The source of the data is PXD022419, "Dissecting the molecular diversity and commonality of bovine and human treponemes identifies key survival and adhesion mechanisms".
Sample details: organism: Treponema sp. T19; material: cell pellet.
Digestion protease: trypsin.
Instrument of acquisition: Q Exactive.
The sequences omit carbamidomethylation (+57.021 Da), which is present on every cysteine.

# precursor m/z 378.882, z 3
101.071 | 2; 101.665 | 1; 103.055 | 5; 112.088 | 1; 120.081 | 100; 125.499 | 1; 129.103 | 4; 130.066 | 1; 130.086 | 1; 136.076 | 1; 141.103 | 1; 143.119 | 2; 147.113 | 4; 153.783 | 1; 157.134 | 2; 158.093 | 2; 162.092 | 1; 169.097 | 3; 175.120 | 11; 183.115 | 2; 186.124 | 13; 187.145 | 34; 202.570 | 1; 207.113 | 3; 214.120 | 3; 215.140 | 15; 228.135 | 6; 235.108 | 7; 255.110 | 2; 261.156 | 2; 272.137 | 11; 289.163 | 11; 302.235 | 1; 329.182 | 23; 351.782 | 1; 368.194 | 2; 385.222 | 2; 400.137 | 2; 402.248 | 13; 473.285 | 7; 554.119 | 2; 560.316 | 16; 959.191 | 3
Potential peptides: {"TINVFSALNR": "99%"}
Modified residues: none
Share of listed intensity explained: 84%
Bond coverage: 7 of 9
Source protein: Dipeptidase (HMPREF9195_00559, A0AA87NTU3)
Protein positions: 392-401
Measured neutral mass: 1133.624 Da
Order not fixed by the main ion series: T1-I2, V4-F5
Peaks accounted for:
101.071 | 2 <?>; 101.665 | 1 <?>; 103.055 | 5 <?>; 112.088 | 1 <R-NH3 immonium>; 120.081 | 100 <F immonium>; 125.499 | 1 <?>; 129.103 | 4 <?>; 130.066 | 1 <?>; 130.086 | 1 <?>; 136.076 | 1 <?>; 141.103 | 1 <?>; 143.119 | 2 <?>; 147.113 | 4 <?>; 153.783 | 1 <?>; 157.134 | 2 <?>; 158.093 | 2 <y1-NH3+>; 162.092 | 1 <?>; 169.097 | 3 <?>; 175.120 | 11 <y1+>; 183.115 | 2 <?>; 186.124 | 13 <internal NV-CO>; 187.145 | 34 <a2+>; 202.570 | 1 <?>; 207.113 | 3 <internal FS-CO>; 214.120 | 3 <internal NV>; 215.140 | 15 <b2+>; 228.135 | 6 <internal IN>; 235.108 | 7 <internal FS>; 255.110 | 2 <?>; 261.156 | 2 <?>; 272.137 | 11 <y2-NH3+>; 289.163 | 11 <y2+>; 302.235 | 1 <?>; 329.182 | 23 <b3+>; 351.782 | 1 <?>; 368.194 | 2 <?>; 385.222 | 2 <y3-NH3+>; 400.137 | 2 <?>; 402.248 | 13 <y3+>; 473.285 | 7 <y4+>; 554.119 | 2 <?>; 560.316 | 16 <y5+>; 959.191 | 3 <?>